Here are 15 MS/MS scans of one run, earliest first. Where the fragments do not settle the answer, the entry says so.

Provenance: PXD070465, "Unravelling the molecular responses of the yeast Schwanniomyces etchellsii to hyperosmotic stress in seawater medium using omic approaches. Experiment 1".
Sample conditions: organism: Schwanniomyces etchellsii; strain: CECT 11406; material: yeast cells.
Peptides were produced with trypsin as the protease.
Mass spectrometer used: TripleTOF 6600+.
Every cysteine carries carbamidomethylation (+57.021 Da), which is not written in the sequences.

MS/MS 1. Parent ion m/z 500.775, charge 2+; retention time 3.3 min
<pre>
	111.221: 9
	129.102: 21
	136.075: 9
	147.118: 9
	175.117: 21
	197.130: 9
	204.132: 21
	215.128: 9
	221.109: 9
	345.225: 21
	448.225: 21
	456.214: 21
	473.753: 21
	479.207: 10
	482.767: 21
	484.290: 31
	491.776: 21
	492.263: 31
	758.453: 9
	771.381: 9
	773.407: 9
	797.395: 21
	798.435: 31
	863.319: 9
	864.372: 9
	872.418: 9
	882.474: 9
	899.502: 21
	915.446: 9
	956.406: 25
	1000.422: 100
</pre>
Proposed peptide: TTTIKHDGK
Match confidence: 0.75
Runners-up: something else - 0.25
Observed mass: 999.535 Da
Peaks accounted for:
<pre>
	111.221: 9 = ?
	129.102: 21 = y1-H2O
	136.075: 9 = ?
	147.118: 9 = ?
	175.117: 21 = ?
	197.130: 9 = ?
	204.132: 21 = y2
	215.128: 9 = ?
	221.109: 9 = ?
	345.225: 21 = ?
	448.225: 21 = ?
	456.214: 21 = y4
	473.753: 21 = ?
	479.207: 10 = ?
	482.767: 21 = ?
	484.290: 31 = ?
	491.776: 21 = parent-H2O 2+
	492.263: 31 = parent-NH3 2+
	758.453: 9 = ?
	771.381: 9 = ?
	773.407: 9 = ?
	797.395: 21 = ?
	798.435: 31 = y7
	863.319: 9 = ?
	864.372: 9 = ?
	872.418: 9 = ?
	882.474: 9 = y8-NH3
	899.502: 21 = y8
	915.446: 9 = ?
	956.406: 25 = ?
	1000.422: 100 = ?
</pre>

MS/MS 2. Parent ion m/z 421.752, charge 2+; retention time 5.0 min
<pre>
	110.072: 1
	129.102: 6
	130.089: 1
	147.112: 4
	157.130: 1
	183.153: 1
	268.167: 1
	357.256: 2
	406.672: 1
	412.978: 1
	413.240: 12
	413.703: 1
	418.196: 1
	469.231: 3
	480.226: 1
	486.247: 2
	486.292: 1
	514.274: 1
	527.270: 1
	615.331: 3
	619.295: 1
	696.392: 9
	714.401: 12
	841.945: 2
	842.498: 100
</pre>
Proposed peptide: KVEEPIK
Match confidence: 0.95
Observed mass: 841.489 Da
Peaks accounted for:
<pre>
	110.072: 1 = ?
	129.102: 6 = y1-H2O
	130.089: 1 = ?
	147.112: 4 = y1
	157.130: 1 = ?
	183.153: 1 = ?
	268.167: 1 = ?
	357.256: 2 = y3
	406.672: 1 = ?
	412.978: 1 = ?
	413.240: 12 = parent-NH3 2+
	413.703: 1 = ?
	418.196: 1 = ?
	469.231: 3 = b4-NH3
	480.226: 1 = ?
	486.247: 2 = b4
	486.292: 1 = y4
	514.274: 1 = ?
	527.270: 1 = ?
	615.331: 3 = y5
	619.295: 1 = ?
	696.392: 9 = b6
	714.401: 12 = y6
	841.945: 2 = ?
	842.498: 100 = parent
</pre>

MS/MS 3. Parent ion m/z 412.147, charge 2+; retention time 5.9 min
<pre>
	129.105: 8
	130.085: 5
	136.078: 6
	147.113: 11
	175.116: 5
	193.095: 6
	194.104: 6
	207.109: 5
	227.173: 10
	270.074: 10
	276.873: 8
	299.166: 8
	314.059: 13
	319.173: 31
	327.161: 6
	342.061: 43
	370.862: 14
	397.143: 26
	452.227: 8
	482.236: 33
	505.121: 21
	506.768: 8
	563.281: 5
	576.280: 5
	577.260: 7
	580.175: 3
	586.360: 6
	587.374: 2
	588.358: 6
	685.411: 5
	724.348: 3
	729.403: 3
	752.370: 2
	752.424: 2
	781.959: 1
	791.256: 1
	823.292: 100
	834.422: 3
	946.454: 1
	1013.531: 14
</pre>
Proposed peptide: unidentified
Observed mass: 822.279 Da

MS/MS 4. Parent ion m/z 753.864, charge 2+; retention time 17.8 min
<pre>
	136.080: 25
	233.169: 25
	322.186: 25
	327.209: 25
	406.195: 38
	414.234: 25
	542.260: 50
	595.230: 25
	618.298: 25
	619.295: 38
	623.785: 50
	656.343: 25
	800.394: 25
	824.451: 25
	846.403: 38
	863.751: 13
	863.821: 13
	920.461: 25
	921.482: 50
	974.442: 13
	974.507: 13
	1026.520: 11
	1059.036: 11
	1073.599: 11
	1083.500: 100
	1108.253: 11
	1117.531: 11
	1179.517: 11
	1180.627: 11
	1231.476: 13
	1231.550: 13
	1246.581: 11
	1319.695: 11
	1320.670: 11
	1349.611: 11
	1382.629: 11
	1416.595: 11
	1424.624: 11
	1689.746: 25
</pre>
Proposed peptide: LFYPADGSAPSPER
Match confidence: 0.75
Runners-up: something else - 0.25
Observed mass: 1505.713 Da
Peaks accounted for:
<pre>
	136.080: 25 = ?
	233.169: 25 = a2
	322.186: 25 = ?
	327.209: 25 = ?
	406.195: 38 = ?
	414.234: 25 = ?
	542.260: 50 = y11 2+
	595.230: 25 = ?
	618.298: 25 = ?
	619.295: 38 = ?
	623.785: 50 = y12 2+
	656.343: 25 = y6
	800.394: 25 = y8
	824.451: 25 = ?
	846.403: 38 = ?
	863.751: 13 = ?
	863.821: 13 = ?
	920.461: 25 = ?
	921.482: 50 = ?
	974.442: 13 = ?
	974.507: 13 = ?
	1026.520: 11 = ?
	1059.036: 11 = ?
	1073.599: 11 = ?
	1083.500: 100 = y11
	1108.253: 11 = ?
	1117.531: 11 = ?
	1179.517: 11 = ?
	1180.627: 11 = ?
	1231.476: 13 = ?
	1231.550: 13 = ?
	1246.581: 11 = y12
	1319.695: 11 = ?
	1320.670: 11 = ?
	1349.611: 11 = ?
	1382.629: 11 = ?
	1416.595: 11 = ?
	1424.624: 11 = ?
	1689.746: 25 = ?
</pre>

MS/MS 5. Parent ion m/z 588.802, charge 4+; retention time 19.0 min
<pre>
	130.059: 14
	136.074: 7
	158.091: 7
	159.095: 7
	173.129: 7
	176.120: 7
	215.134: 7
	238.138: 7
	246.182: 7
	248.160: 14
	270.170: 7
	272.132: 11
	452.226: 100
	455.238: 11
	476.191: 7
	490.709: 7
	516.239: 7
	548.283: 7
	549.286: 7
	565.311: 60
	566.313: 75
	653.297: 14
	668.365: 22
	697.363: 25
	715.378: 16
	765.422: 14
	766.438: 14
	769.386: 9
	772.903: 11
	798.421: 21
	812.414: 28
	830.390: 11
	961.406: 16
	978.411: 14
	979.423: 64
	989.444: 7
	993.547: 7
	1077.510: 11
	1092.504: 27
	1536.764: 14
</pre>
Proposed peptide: VHYTLTTPPKDWTGSTGYVTK
Match confidence: 0.90
Observed mass: 2351.179 Da
Peaks accounted for:
<pre>
	130.059: 14 = ?
	136.074: 7 = imm Y
	158.091: 7 = ?
	159.095: 7 = ?
	173.129: 7 = ?
	176.120: 7 = ?
	215.134: 7 = ?
	238.138: 7 = ?
	246.182: 7 = ?
	248.160: 14 = y2
	270.170: 7 = ?
	272.132: 11 = ?
	452.226: 100 = ?
	455.238: 11 = ?
	476.191: 7 = ?
	490.709: 7 = ?
	516.239: 7 = ?
	548.283: 7 = ?
	549.286: 7 = ?
	565.311: 60 = ?
	566.313: 75 = ?
	653.297: 14 = ?
	668.365: 22 = y6
	697.363: 25 = b6-H2O
	715.378: 16 = b6
	765.422: 14 = ?
	766.438: 14 = ?
	769.386: 9 = ?
	772.903: 11 = ?
	798.421: 21 = b7-H2O
	812.414: 28 = y8
	830.390: 11 = ?
	961.406: 16 = ?
	978.411: 14 = ?
	979.423: 64 = ?
	989.444: 7 = ?
	993.547: 7 = ?
	1077.510: 11 = ?
	1092.504: 27 = ?
	1536.764: 14 = y14
</pre>

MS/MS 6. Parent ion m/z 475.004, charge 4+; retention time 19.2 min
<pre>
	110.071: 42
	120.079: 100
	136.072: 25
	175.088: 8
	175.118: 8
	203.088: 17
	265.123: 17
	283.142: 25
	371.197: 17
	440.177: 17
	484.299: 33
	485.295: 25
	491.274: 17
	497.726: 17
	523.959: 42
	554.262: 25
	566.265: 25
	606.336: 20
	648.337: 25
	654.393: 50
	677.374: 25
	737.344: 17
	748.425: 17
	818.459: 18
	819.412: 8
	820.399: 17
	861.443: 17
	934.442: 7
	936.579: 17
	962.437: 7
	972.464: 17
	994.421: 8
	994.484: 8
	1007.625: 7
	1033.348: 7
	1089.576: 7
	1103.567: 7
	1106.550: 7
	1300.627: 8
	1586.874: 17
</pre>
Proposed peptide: none found
Observed mass: 1895.987 Da

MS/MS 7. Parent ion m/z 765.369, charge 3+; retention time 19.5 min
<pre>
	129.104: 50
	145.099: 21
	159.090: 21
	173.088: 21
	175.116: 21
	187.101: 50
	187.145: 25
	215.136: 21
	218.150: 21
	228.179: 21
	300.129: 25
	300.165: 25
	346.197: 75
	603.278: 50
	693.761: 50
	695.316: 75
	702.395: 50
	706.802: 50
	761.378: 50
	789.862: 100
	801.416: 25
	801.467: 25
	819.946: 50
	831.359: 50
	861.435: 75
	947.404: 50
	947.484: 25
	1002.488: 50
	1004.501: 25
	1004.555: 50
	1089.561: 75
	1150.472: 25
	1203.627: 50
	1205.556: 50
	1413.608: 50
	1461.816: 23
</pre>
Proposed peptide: YVTAAALSQPSPSCPACSLSAR
Match confidence: 0.60
Runners-up: something else - 0.40
Observed mass: 2293.085 Da
Peaks accounted for:
<pre>
	129.104: 50 = ?
	145.099: 21 = ?
	159.090: 21 = ?
	173.088: 21 = ?
	175.116: 21 = y1
	187.101: 50 = ?
	187.145: 25 = ?
	215.136: 21 = ?
	218.150: 21 = ?
	228.179: 21 = ?
	300.129: 25 = ?
	300.165: 25 = ?
	346.197: 75 = ?
	603.278: 50 = y11 2+
	693.761: 50 = ?
	695.316: 75 = y13 2+
	702.395: 50 = ?
	706.802: 50 = ?
	761.378: 50 = ?
	789.862: 100 = ?
	801.416: 25 = ?
	801.467: 25 = ?
	819.946: 50 = ?
	831.359: 50 = ?
	861.435: 75 = y8
	947.404: 50 = ?
	947.484: 25 = ?
	1002.488: 50 = ?
	1004.501: 25 = ?
	1004.555: 50 = ?
	1089.561: 75 = b11
	1150.472: 25 = ?
	1203.627: 50 = ?
	1205.556: 50 = y11
	1413.608: 50 = ?
	1461.816: 23 = ?
</pre>

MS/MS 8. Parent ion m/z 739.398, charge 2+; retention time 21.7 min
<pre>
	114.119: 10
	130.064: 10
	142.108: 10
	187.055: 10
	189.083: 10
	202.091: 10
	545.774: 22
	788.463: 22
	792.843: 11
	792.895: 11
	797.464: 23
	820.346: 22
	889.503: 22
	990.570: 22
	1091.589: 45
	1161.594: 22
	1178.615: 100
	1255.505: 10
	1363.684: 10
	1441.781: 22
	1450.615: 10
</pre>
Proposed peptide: IWSTTTGDTVGVLK
Match confidence: 0.90
Observed mass: 1476.781 Da
Peaks accounted for:
<pre>
	114.119: 10 = ?
	130.064: 10 = ?
	142.108: 10 = ?
	187.055: 10 = ?
	189.083: 10 = ?
	202.091: 10 = ?
	545.774: 22 = ?
	788.463: 22 = y8
	792.843: 11 = ?
	792.895: 11 = ?
	797.464: 23 = ?
	820.346: 22 = ?
	889.503: 22 = y9
	990.570: 22 = ?
	1091.589: 45 = y11
	1161.594: 22 = y12-NH3
	1178.615: 100 = y12
	1255.505: 10 = ?
	1363.684: 10 = ?
	1441.781: 22 = ?
	1450.615: 10 = ?
</pre>

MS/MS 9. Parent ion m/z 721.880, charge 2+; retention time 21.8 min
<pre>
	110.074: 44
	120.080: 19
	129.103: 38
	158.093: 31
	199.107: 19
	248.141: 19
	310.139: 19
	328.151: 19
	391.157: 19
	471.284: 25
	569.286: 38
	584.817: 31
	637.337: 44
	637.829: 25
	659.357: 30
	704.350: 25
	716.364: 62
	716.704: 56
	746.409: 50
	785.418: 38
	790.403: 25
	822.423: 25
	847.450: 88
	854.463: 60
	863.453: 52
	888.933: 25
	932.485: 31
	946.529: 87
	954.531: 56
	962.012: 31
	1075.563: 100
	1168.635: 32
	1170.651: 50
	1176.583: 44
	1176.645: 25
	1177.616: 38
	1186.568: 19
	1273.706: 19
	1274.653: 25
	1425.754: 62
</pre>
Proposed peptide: no confident match
Observed mass: 1441.745 Da

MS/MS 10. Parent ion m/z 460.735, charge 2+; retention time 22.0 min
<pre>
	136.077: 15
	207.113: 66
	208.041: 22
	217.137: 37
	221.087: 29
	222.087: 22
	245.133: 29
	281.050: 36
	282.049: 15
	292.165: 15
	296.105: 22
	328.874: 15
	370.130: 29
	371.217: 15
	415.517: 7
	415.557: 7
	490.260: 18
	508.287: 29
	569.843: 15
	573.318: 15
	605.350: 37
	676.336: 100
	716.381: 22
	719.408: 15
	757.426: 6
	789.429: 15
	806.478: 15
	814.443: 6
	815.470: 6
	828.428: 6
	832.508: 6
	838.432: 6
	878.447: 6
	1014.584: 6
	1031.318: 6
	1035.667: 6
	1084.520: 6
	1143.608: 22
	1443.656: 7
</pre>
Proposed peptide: no confident match
Observed mass: 919.455 Da

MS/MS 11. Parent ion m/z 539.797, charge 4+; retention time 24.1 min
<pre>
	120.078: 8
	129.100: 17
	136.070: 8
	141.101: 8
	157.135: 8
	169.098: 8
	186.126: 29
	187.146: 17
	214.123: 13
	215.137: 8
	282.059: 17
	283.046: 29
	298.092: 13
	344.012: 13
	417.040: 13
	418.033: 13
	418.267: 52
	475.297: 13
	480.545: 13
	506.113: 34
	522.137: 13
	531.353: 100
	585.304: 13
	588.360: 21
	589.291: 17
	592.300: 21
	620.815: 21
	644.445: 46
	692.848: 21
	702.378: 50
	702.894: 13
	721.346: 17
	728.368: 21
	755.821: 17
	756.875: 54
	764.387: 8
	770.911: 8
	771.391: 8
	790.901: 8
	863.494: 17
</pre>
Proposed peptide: unidentified
Observed mass: 2155.159 Da

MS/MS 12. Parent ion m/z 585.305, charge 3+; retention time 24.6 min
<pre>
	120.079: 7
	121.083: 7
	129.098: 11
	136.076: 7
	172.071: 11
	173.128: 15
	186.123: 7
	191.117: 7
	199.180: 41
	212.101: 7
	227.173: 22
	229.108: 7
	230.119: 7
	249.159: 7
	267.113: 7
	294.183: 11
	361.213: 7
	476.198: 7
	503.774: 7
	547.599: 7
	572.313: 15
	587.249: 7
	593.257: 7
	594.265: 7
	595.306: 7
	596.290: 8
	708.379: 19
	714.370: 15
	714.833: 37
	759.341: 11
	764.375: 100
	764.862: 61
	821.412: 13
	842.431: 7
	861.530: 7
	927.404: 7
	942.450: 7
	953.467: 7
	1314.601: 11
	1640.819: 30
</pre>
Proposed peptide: IIVNDDLEKAYGEFK
Match confidence: 0.90
Observed mass: 1752.893 Da
Peaks accounted for:
<pre>
	120.079: 7 = imm F
	121.083: 7 = ?
	129.098: 11 = ?
	136.076: 7 = imm Y
	172.071: 11 = ?
	173.128: 15 = ?
	186.123: 7 = ?
	191.117: 7 = ?
	199.180: 41 = a2
	212.101: 7 = ?
	227.173: 22 = b2
	229.108: 7 = ?
	230.119: 7 = ?
	249.159: 7 = ?
	267.113: 7 = ?
	294.183: 11 = y2
	361.213: 7 = ?
	476.198: 7 = ?
	503.774: 7 = ?
	547.599: 7 = ?
	572.313: 15 = ?
	587.249: 7 = ?
	593.257: 7 = ?
	594.265: 7 = ?
	595.306: 7 = ?
	596.290: 8 = ?
	708.379: 19 = ?
	714.370: 15 = ?
	714.833: 37 = y12 2+
	759.341: 11 = ?
	764.375: 100 = y13 2+
	764.862: 61 = ?
	821.412: 13 = ?
	842.431: 7 = y7
	861.530: 7 = ?
	927.404: 7 = ?
	942.450: 7 = ?
	953.467: 7 = y8-H2O
	1314.601: 11 = y11
	1640.819: 30 = y14
</pre>

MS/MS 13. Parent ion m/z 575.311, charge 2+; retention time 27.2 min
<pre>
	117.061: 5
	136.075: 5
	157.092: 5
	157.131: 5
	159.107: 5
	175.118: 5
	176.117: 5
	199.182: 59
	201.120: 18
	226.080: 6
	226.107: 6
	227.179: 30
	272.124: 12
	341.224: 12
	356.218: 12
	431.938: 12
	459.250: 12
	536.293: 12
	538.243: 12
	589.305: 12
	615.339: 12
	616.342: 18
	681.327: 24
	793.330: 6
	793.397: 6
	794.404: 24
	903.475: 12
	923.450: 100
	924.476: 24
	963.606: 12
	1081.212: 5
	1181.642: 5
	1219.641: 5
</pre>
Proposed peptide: LLEIDDYIR
Match confidence: 0.80
Runners-up: something else - 0.20
Observed mass: 1148.607 Da
Peaks accounted for:
<pre>
	117.061: 5 = ?
	136.075: 5 = imm Y
	157.092: 5 = ?
	157.131: 5 = ?
	159.107: 5 = ?
	175.118: 5 = y1
	176.117: 5 = ?
	199.182: 59 = a2
	201.120: 18 = ?
	226.080: 6 = ?
	226.107: 6 = ?
	227.179: 30 = b2
	272.124: 12 = ?
	341.224: 12 = ?
	356.218: 12 = b3
	431.938: 12 = ?
	459.250: 12 = ?
	536.293: 12 = ?
	538.243: 12 = ?
	589.305: 12 = ?
	615.339: 12 = ?
	616.342: 18 = ?
	681.327: 24 = y5
	793.330: 6 = ?
	793.397: 6 = ?
	794.404: 24 = y6
	903.475: 12 = ?
	923.450: 100 = y7
	924.476: 24 = ?
	963.606: 12 = ?
	1081.212: 5 = ?
	1181.642: 5 = ?
	1219.641: 5 = ?
</pre>

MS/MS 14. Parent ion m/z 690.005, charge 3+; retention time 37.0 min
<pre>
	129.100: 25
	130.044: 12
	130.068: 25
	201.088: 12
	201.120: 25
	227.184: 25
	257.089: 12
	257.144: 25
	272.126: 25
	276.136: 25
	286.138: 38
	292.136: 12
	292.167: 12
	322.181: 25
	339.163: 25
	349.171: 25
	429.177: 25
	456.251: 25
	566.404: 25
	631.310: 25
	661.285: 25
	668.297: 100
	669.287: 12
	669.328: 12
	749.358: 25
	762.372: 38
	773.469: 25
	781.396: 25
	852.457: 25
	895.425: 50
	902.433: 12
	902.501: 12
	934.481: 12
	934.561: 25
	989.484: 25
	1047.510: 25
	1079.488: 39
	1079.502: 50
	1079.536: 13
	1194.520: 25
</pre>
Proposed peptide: TFVENLGIDPSNICWFR
Match confidence: 0.80
Runners-up: something else - 0.20
Observed mass: 2066.993 Da
Peaks accounted for:
<pre>
	129.100: 25 = ?
	130.044: 12 = ?
	130.068: 25 = ?
	201.088: 12 = ?
	201.120: 25 = ?
	227.184: 25 = ?
	257.089: 12 = ?
	257.144: 25 = ?
	272.126: 25 = ?
	276.136: 25 = ?
	286.138: 38 = internal GID
	292.136: 12 = ?
	292.167: 12 = ?
	322.181: 25 = ?
	339.163: 25 = ?
	349.171: 25 = ?
	429.177: 25 = ?
	456.251: 25 = ?
	566.404: 25 = ?
	631.310: 25 = ?
	661.285: 25 = ?
	668.297: 100 = y4
	669.287: 12 = ?
	669.328: 12 = ?
	749.358: 25 = ?
	762.372: 38 = ?
	773.469: 25 = ?
	781.396: 25 = y5
	852.457: 25 = ?
	895.425: 50 = y6
	902.433: 12 = ?
	902.501: 12 = ?
	934.481: 12 = ?
	934.561: 25 = ?
	989.484: 25 = b9
	1047.510: 25 = ?
	1079.488: 39 = ?
	1079.502: 50 = y8
	1079.536: 13 = ?
	1194.520: 25 = y9
</pre>

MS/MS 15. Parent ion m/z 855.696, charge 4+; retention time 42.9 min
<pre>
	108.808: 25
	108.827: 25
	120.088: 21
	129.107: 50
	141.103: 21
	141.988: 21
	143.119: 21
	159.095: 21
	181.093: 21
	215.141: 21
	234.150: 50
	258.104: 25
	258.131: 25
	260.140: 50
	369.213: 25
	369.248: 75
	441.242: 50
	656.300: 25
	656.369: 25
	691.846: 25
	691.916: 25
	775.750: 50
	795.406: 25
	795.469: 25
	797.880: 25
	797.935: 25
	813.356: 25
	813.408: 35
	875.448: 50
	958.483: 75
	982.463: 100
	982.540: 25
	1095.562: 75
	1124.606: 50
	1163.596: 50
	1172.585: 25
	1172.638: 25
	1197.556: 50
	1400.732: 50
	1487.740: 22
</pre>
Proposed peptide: LSGNHTWSVIPTVAIDGTGLVETLNWISSHSK
Match confidence: 0.45
Runners-up: something else - 0.55
Observed mass: 3418.755 Da
Peaks accounted for:
<pre>
	108.808: 25 = ?
	108.827: 25 = ?
	120.088: 21 = ?
	129.107: 50 = ?
	141.103: 21 = ?
	141.988: 21 = ?
	143.119: 21 = ?
	159.095: 21 = imm W
	181.093: 21 = ?
	215.141: 21 = ?
	234.150: 50 = y2
	258.104: 25 = ?
	258.131: 25 = ?
	260.140: 50 = ?
	369.213: 25 = ?
	369.248: 75 = ?
	441.242: 50 = ?
	656.300: 25 = ?
	656.369: 25 = ?
	691.846: 25 = y12-H2O 2+
	691.916: 25 = ?
	775.750: 50 = y22 3+
	795.406: 25 = ?
	795.469: 25 = ?
	797.880: 25 = ?
	797.935: 25 = ?
	813.356: 25 = ?
	813.408: 35 = ?
	875.448: 50 = ?
	958.483: 75 = y8
	982.463: 100 = b9
	982.540: 25 = ?
	1095.562: 75 = b10
	1124.606: 50 = b22 2+
	1163.596: 50 = ?
	1172.585: 25 = y10
	1172.638: 25 = ?
	1197.556: 50 = ?
	1400.732: 50 = y12
	1487.740: 22 = ?
</pre>